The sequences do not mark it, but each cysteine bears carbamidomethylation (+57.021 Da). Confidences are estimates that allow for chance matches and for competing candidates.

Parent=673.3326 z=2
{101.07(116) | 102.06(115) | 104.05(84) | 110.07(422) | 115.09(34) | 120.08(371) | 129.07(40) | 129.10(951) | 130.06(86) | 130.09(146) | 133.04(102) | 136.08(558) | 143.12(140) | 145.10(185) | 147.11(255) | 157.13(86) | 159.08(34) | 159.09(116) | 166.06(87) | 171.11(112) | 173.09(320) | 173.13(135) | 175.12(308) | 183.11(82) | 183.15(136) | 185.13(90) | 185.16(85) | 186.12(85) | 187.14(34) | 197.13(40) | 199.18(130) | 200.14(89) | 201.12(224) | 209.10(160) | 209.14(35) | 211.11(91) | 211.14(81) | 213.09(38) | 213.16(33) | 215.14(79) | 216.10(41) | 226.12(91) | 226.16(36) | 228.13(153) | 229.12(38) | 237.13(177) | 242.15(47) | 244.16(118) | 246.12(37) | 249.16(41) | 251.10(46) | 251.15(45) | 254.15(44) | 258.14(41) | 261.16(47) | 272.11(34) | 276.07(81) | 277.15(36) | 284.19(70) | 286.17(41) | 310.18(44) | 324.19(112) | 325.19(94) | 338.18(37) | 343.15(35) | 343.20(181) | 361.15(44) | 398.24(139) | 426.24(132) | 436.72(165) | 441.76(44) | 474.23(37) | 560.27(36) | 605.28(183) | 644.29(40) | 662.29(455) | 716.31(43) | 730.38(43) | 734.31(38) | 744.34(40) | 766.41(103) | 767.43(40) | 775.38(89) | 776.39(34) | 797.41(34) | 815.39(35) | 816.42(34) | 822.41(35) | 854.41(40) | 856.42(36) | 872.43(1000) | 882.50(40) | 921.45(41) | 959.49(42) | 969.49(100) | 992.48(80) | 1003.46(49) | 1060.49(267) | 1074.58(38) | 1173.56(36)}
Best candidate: TALGMPIGPSCNK
Match confidence: 0.99
Modifications: only the fixed ones
Molecular formula: C56H96N16O18S2
Monoisotopic mass: 1344.6530 Da
Precursor error: -1.7 ppm
Matched intensity: 41%
Cleavages seen: 9 of 12
Observed mass: 1344.651 Da
Residues the ladder does not order: T1-A2, P9-C11
Ion assignments: 872.43 y(8)+ | 129.10 y(1)-H2O+ | 662.29 y(6)+ | 173.09 b(2)+ | 1060.49 y(10)+ | 147.11 y(1)+ | 145.10 a(2)+ | 605.28 y(5)+ | 343.20 b(4)+ | 436.72 y(8)++ | 130.09 y(1)-NH3+ | 133.04 Imm-C(cam) | 325.19 b(4)-H2O+ | 775.38 y(7)+ | 104.05 Imm-M | 1003.46 y(9)+ | 261.16 y(2)+ | 242.15 internal-ALG | 286.17 b(3)+ | 854.41 y(8)-H2O+ | 644.29 y(6)-H2O+ | 474.23 b(5)+ | 1173.56 y(11)+

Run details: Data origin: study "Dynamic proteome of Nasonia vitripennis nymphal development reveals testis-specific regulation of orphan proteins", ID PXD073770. Source species: Nasonia vitripennis. Digestion was done with trypsin. Note that the instrument was Q Exactive HF.